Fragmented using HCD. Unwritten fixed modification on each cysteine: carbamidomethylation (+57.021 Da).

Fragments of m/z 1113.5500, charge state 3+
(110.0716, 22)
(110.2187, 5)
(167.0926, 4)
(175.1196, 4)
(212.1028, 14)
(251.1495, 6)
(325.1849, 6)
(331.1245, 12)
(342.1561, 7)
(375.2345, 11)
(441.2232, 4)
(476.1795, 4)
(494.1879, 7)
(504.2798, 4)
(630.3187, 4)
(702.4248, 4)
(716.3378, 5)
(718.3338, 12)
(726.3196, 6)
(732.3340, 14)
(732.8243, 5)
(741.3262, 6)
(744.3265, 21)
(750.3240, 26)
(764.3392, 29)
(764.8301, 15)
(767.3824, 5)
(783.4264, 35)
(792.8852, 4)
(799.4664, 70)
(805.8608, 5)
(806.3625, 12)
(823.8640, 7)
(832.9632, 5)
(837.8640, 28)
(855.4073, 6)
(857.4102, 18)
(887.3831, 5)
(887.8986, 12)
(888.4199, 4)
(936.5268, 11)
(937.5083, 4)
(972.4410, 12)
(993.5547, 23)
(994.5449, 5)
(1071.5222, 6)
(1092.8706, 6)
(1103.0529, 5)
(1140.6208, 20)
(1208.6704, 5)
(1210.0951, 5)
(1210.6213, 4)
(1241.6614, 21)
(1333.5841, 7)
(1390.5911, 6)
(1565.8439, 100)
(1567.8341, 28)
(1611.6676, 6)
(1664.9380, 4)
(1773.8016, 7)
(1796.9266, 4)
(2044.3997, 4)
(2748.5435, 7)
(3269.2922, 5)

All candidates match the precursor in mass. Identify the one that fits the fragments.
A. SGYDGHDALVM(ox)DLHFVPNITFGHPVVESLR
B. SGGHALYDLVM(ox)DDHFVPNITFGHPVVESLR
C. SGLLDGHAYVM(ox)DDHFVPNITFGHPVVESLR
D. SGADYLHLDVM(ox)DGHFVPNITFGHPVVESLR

Choice D, SGADYLHLDVM(ox)DGHFVPNITFGHPVVESLR. For the b and y ions, the match counts are 18 for A, 18 for B, 18 for C and 25 for D.

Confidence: confident, 99%
Peak assignments: 175.1196 y1, 375.2345 y3, 504.2798 y4, 702.4248 y6, 799.4664 y7, 936.5268 y8, 993.5547 y9, 1140.6208 y10, 1241.6614 y11, 1565.8439 y14, 783.4264 y14 2+, 1664.9380 y15, 832.9632 y15 2+, 331.1245 b4, 494.1879 b5, 744.3265 b7, 857.4102 b8, 972.4410 b9, 1071.5222 b10, 1333.5841 b12, 1390.5911 b13, 764.3392 b14 2+, 837.8640 b15 2+, 1773.8016 b16, 887.3831 b16 2+, 994.5449 y18-H2O 2+, 476.1795 b5-H2O, 726.3196 b7-H2O, 716.3378 a7, 212.1028 internal-PN, 251.1495 internal-LH, 325.1849 internal-PNI, 342.1561 internal-GHF, 441.2232 internal-GHFV, 110.0716 imm H